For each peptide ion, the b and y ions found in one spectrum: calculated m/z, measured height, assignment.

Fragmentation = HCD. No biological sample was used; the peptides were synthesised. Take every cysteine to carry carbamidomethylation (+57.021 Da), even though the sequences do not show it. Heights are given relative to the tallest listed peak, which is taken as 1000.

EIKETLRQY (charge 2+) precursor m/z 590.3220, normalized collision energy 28
182.081 50 = y1+
243.134 70 = b2+
310.140 50 = y2+
371.229 40 = b3+
466.241 160 = y3+
469.259 980 = y7++
499.785 100 = b8++
500.271 120 = b4+
525.801 310 = y8++
579.325 170 = y4+
680.373 680 = y5+
809.415 1000 = y6+
870.504 40 = b7+
937.510 510 = y7+

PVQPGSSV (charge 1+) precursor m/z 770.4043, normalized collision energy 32
197.128 70 = b2+
205.118 10 = y2+
325.187 110 = b3+
422.240 10 = b4+
446.225 1000 = y5+
479.261 30 = b5+
566.293 30 = b6+
574.283 40 = y6+
653.325 40 = b7+

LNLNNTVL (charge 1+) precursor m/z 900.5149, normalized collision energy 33
228.134 1000 = b2+
341.218 260 = b3+
455.261 130 = b4+
569.304 130 = b5+
670.352 200 = b6+
769.420 90 = b7+

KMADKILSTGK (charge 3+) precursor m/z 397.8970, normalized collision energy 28
147.113 140 = y1+
204.134 220 = y2+
253.153 40 = y5++
260.143 30 = b2+
305.182 250 = y3+
309.695 10 = y6++
331.180 40 = b3+
344.197 80 = b6++
373.742 80 = y7++
392.214 1000 = y4+
400.739 20 = b7++
431.256 60 = y8++
446.207 220 = b4+
466.774 210 = y9++
505.298 1000 = y5+
523.289 50 = b10++
532.294 450 = y10++
574.302 360 = b5+
618.382 240 = y6+
687.386 60 = b6+
746.477 50 = y7+
861.504 80 = y8+
932.541 60 = y9+

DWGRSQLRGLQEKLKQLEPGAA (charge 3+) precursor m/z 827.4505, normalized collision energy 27
315.166 933 = y4+
898.500 67 = b15++
1019.071 133 = b17++
1083.593 1000 = b18++

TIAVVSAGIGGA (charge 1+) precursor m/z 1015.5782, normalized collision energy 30
204.098 90 = y3+
215.139 280 = b2+
286.176 1000 = b3+
317.182 170 = y4+
374.203 90 = y5+
385.245 990 = b4+
445.241 230 = y6+
484.313 190 = b5+
532.273 150 = y7+
571.345 140 = b6+
699.404 370 = b8+